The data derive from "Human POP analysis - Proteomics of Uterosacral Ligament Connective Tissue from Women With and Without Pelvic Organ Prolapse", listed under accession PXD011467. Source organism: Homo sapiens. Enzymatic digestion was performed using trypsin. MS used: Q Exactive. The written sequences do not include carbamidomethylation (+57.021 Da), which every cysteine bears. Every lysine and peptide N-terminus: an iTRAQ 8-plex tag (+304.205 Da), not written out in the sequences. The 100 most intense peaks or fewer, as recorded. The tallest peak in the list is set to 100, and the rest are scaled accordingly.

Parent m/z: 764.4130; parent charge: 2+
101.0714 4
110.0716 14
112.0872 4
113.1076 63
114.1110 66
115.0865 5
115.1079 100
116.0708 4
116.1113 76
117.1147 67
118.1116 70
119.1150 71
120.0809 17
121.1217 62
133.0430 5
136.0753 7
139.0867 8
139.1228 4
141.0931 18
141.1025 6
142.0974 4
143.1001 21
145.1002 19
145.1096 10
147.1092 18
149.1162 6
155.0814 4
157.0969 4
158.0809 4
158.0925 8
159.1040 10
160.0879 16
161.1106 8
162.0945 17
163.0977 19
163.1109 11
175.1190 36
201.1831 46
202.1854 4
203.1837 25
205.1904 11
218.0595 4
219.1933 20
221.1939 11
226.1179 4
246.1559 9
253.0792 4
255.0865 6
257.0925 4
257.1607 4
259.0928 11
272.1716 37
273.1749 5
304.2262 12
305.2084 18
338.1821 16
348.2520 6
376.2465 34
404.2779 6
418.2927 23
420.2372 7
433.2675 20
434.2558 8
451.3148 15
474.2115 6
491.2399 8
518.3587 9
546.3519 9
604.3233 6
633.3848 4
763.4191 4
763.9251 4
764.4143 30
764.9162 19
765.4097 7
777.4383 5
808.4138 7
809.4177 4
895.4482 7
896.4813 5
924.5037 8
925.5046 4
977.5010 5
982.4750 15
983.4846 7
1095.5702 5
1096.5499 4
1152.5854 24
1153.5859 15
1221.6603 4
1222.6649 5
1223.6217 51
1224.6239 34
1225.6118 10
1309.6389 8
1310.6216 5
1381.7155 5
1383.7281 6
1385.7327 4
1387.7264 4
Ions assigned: [(175.1190, "y1+"), (491.2399, "y4+"), (604.3233, "y5+"), (808.4138, "y7+"), (895.4482, "y8+"), (982.4750, "y9+"), (1095.5702, "y10+"), (1152.5854, "y11+"), (376.2465, "b1+"), (433.2675, "b2+"), (546.3519, "b3+"), (633.3848, "b4+"), (777.4383, "b6+"), (924.5037, "b7+"), (158.0925, "y1-NH3+"), (257.1607, "y2-NH3+"), (474.2115, "y4-NH3+"), (348.2520, "a1+"), (518.3587, "a3+"), (764.4143, "prec++"), (112.0872, "Imm-R-NH3"), (133.0430, "Imm-C(cam)"), (113.1076, "reporter"), (114.1110, "reporter"), (115.1079, "reporter"), (116.1113, "reporter"), (117.1147, "reporter"), (118.1116, "reporter"), (119.1150, "reporter"), (121.1217, "reporter"), (764.9162, "prec++ iso1"), (809.4177, "y7+ iso1"), (925.5046, "b7+ iso1"), (983.4846, "y9+ iso1"), (1153.5859, "y11+ iso1")]
Matches:
#1 AGLSSGFIGCVR - 99%
Chemical formula: C59[13C]7H110N19[15N]O19S
Theoretical neutral mass: 1526.8182 Da
Intensity explained: 55%
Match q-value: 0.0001
Source protein: Basement membrane-specific heparan sulfate proteoglycan core protein (HSPG2, P98160)
Protein positions: 3810-3821
Taxon: Homo sapiens
Measured neutral mass: 1526.811 Da
Stretches of unproven order: G9-V11